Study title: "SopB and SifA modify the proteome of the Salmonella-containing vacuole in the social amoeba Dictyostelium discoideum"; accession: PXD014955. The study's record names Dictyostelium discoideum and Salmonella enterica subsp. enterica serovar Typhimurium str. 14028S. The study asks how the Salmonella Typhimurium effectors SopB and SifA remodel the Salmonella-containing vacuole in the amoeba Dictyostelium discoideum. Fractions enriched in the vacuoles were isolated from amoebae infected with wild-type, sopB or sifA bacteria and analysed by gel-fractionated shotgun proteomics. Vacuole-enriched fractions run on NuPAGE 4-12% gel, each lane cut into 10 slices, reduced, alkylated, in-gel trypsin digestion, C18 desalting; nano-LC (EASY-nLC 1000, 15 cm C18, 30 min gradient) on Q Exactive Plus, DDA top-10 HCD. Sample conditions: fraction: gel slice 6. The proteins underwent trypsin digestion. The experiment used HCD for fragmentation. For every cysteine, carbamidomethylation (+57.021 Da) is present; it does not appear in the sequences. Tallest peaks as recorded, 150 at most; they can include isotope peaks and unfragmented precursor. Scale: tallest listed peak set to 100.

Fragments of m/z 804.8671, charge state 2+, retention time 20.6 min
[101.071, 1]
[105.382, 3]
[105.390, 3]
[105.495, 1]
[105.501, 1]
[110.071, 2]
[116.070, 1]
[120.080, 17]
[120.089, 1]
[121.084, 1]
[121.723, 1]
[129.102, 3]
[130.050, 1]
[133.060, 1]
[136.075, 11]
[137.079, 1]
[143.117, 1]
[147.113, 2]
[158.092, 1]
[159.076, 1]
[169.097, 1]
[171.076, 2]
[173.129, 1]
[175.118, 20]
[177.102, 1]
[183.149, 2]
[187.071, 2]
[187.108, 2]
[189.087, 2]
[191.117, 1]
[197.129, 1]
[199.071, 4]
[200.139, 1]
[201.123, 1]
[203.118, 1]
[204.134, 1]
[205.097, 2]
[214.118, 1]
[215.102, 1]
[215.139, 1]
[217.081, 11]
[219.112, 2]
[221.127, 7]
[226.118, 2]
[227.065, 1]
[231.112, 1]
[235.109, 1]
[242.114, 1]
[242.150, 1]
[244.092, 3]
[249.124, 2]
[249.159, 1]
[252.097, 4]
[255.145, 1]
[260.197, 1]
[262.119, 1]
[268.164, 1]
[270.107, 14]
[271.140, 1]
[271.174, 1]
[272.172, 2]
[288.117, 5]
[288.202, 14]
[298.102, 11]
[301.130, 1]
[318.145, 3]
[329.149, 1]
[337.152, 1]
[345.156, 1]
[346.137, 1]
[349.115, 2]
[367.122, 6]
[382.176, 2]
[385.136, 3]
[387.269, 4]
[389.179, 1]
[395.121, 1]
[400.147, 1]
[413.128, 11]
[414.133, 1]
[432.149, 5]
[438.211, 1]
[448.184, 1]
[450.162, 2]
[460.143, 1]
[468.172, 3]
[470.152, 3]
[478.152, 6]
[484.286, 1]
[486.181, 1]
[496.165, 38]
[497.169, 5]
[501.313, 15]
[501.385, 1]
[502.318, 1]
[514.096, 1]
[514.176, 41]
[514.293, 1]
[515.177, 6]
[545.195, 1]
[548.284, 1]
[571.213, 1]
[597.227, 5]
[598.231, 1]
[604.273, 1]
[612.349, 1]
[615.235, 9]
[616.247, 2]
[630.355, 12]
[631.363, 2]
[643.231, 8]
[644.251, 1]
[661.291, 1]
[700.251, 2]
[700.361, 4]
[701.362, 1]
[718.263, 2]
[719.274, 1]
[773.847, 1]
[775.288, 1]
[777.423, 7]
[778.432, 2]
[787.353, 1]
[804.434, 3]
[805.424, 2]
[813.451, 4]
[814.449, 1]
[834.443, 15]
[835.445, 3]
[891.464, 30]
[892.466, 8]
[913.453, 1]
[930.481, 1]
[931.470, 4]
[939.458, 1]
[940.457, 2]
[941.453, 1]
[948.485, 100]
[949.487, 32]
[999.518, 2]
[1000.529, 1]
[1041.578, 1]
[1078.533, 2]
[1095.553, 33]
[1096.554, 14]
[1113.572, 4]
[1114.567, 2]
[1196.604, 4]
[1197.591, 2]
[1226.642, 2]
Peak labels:
y1 +R 175.12
y2 +L 288.20
y3 +V 387.27
y4 +N 501.31
y5 +E 630.36
y6 +F 777.42
y7 +G 834.44
y8 +G 891.46
y9 +G 948.49
y10 +F 1095.55
y10^2+ 548.28
y11 +T 1196.60
b2 +[Gln->pyro-Glu]-QD 227.07
b3 +A 298.10
b4 +D 413.13
b5 +T 514.18
b7 +FG 718.26
b8 +G 775.29
y1-NH3 158.09
y2-NH3 271.17
y4-NH3 484.29
y5-H2O 612.35
y9-H2O 930.48
y10-NH3 1078.53
b4-H2O 395.12
b5-H2O 496.17
b6-H2O 643.23
b7-H2O 700.25
a2 199.07
a3 270.11
a4 385.14
a5 486.18
int DA-CO 159.08
int FG-CO 177.10
int DA 187.07
int DT-CO 189.09
int FG 205.10
int NV 214.12
int DT 217.08
int TF-CO 221.13
int TF-H2O 231.11
int EN 244.09
int TF 249.12
int FGG 262.12
int ADT 288.12
int GFEN 448.18
imm. Q 101.07
imm. F 120.08
imm. F M+1 121.08
b4 M+1 414.13
b5-H2O M+1 497.17
y4 M+1 502.32
b5 M+1 515.18
y5 M+1 631.36
y6 M+1 778.43
y7 M+1 835.45
y8 M+1 892.47
y9 M+1 949.49
y10 M+1 1096.55
Rank 1: [Gln->pyro-Glu]-QDADTFGGGFENVLR, almost certain
Molecular formula: C70H101N19O25
Calculated mass: 1607.7216 Da
Mass error: -1.2 ppm
Intensity explained: 77%
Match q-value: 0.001
Taxon: Dictyostelium discoideum
Precursor neutral mass: 1607.720 Da
Stretches of unproven order: Q1-D2